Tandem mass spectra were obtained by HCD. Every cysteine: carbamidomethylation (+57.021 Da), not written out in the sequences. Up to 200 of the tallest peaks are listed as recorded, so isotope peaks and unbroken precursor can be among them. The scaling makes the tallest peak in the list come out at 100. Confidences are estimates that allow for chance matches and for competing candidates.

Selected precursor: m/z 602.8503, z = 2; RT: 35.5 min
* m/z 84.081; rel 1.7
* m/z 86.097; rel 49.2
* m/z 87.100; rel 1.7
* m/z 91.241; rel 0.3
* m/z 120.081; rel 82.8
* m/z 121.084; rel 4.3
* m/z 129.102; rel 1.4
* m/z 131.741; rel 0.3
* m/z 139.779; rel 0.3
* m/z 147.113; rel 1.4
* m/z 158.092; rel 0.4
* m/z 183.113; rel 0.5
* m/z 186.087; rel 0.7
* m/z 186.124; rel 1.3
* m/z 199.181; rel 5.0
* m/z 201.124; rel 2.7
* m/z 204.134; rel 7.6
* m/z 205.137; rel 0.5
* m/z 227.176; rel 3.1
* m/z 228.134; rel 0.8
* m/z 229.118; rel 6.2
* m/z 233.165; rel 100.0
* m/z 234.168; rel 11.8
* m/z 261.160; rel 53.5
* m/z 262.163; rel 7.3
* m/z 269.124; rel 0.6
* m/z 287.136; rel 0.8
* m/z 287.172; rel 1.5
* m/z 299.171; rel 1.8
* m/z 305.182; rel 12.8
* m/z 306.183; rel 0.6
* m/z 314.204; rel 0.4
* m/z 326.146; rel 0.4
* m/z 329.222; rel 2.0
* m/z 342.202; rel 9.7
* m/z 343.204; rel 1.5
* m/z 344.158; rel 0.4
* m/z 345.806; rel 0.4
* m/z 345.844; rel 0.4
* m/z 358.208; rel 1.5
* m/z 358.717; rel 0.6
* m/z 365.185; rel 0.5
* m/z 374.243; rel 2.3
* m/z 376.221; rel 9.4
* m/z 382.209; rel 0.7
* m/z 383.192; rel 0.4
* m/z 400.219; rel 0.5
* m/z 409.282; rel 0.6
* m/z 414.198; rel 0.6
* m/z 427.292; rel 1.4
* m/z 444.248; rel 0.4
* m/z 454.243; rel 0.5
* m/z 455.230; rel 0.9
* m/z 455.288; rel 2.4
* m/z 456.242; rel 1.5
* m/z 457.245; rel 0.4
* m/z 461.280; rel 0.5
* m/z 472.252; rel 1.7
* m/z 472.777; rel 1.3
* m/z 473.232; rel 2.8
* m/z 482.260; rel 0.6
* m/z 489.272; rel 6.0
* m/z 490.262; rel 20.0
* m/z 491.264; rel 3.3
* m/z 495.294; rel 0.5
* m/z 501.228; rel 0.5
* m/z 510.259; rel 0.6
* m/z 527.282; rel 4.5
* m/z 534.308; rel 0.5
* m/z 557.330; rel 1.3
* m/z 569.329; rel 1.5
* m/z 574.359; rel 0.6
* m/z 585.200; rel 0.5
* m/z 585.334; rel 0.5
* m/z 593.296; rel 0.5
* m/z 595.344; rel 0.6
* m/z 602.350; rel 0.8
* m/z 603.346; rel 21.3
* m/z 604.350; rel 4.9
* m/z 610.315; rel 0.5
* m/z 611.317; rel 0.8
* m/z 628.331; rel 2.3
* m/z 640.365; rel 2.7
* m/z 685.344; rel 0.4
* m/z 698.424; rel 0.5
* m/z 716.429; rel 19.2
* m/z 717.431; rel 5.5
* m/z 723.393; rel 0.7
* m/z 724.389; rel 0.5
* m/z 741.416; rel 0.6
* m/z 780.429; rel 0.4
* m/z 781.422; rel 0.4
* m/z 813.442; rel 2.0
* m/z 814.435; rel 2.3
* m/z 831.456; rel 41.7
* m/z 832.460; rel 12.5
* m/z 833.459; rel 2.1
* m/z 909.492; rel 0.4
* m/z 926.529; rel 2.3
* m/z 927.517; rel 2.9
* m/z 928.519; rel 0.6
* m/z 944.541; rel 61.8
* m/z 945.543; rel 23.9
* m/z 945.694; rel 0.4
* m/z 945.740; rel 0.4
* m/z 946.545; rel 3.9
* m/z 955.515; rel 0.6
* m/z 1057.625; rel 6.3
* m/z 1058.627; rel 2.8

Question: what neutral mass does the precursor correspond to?
The calculation (m/z − 1.00728) × 2 returns 1203.686 Da.

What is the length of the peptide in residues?
It has 11 residues.

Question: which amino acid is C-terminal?
Lysine, K.

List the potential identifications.
FLLDLLNATGK
How sure: confident, 99%
Lower-ranked matches: none

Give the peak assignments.
84.081 immonium K-NH3, 86.097 immonium L/I, 87.100 immonium L/I isotope, 120.081 immonium F, 121.084 immonium F isotope, 129.102 y1-H2O, 147.113 y1, 158.092 NA-CO internal, 186.087 NA internal, 186.124 y2-H2O, 199.181 LL-CO internal, 201.124 LD-CO internal, 204.134 y2, 205.137 y2 isotope, 227.176 LL internal, 228.134 LN internal, 229.118 LD internal, 233.165 a2, 234.168 a2 isotope, 261.160 b2, 262.163 b2 isotope, 269.124 NAT-H2O internal, 287.136 NAT internal, 287.172 y3-H2O, 299.171 LNA internal, 305.182 y3, 306.183 y3 isotope, 342.202 LLD internal, 343.204 LLD internal isotope, 344.158 NATG internal, 358.208 y4-H2O, 358.717 y7^2+, 374.243 b3, 376.221 y4, 400.219 LNAT internal, 455.288 LLDL internal, 456.242 DLLN internal, 457.245 DLLN internal isotope, 472.252 y5-H2O, 472.777 y9^2+, 473.232 y5-NH3, 489.272 b4, 490.262 y5, 491.264 y5 isotope, 585.334 y6-H2O, 698.424 y7-H2O, 716.429 y7, 717.431 y7 isotope, 813.442 y8-H2O, 814.435 y8-NH3, 831.456 y8, 832.460 y8 isotope, 833.459 y8 2nd isotope, 926.529 y9-H2O, 927.517 y9-NH3, 928.519 y9-NH3 isotope, 944.541 y9, 945.543 y9 isotope, 946.545 y9 2nd isotope, 1057.625 y10, 1058.627 y10 isotope

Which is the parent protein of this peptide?
ATP-dependent RNA helicase DDX3X (DDX3X, O00571), residues 430 to 440.

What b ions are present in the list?
b2, b3 and b4.

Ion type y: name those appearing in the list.
y1, y2, y3, y4, y5, y7, y8, y9 and y10.